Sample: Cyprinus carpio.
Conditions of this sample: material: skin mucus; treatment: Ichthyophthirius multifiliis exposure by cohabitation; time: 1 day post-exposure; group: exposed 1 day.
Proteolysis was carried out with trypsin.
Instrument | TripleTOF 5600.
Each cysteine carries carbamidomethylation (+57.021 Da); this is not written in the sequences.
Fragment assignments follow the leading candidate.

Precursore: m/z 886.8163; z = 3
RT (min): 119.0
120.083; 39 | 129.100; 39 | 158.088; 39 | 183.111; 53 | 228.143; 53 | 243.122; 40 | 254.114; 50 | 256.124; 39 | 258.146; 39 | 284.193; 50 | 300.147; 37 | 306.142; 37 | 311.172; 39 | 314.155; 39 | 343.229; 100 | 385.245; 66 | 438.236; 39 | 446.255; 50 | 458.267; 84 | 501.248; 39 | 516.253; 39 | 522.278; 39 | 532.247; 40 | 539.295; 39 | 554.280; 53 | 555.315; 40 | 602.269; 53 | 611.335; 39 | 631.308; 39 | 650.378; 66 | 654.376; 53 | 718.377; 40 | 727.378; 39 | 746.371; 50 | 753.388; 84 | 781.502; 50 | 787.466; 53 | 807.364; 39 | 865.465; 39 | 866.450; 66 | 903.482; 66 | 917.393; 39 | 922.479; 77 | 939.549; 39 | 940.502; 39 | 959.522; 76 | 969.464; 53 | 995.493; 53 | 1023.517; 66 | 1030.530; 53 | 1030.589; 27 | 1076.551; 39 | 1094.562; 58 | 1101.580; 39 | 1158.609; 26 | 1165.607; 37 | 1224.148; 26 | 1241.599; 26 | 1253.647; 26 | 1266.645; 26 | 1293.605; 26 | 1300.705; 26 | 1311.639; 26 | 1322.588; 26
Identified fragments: 343.23 -> y3, 458.27 -> y4, 922.48 -> y8, 959.52 -> y9-CH4SO, 385.25 -> b4, 1023.52 -> y9, 1094.56 -> y10, 284.19 -> b3, 718.38 -> y6, 555.32 -> int. PGTSLV, 120.08 -> imm F, 865.47 -> y7, 939.55 -> b10, 1076.55 -> y10-H2O, 1165.61 -> y11
Peptide candidates: {"GLLTPGTSLVLLEAQAATGFM[Oxidation]IDPVK": "very likely"}
Modified residues: oxidation on M21
Calculated monoisotopic mass: 2657.4350 Da
Mass error: -3.0 ppm
Intensity explained: 29%
Bonds covered: 11 of 25
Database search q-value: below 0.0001
Precursor neutral mass: 2657.427 Da
Stretches of unproven order: G1-L3, P5-V10, L11-Q15, M21-I22, P24-K26